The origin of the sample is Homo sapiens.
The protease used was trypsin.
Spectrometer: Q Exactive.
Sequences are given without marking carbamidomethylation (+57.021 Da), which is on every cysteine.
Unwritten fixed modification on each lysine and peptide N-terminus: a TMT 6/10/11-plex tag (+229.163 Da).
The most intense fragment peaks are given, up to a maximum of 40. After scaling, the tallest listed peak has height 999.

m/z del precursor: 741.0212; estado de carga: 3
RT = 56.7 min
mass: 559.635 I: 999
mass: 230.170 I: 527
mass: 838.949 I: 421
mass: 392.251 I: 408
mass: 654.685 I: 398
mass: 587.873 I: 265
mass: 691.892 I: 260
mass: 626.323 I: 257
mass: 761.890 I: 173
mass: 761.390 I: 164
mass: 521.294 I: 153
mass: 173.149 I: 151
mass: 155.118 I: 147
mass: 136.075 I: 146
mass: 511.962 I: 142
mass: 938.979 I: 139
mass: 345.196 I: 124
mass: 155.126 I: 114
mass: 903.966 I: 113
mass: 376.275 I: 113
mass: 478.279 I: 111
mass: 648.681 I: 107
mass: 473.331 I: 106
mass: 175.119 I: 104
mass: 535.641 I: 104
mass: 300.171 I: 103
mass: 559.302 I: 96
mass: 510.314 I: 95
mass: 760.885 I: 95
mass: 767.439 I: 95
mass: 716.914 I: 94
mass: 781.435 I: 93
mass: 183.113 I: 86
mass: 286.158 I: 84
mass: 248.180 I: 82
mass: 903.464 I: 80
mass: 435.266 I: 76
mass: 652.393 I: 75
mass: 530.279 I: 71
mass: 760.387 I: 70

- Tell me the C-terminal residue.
  D (aspartate).

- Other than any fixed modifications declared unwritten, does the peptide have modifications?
  Yep: phosphorylation on S10.

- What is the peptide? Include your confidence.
  DKKDEEEDMS[Phospho]LD
Reliability: very strong

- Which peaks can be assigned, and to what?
  230.170  tag ion
345.196  b1
587.873  b4++
652.393  b5++
716.914  b6++
781.435  b7++
838.949  b8++
938.979  b10-H3PO4++

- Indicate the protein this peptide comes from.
  Proteasomal ubiquitin receptor ADRM1 (ADRM1, Q16186), residues 396 to 407.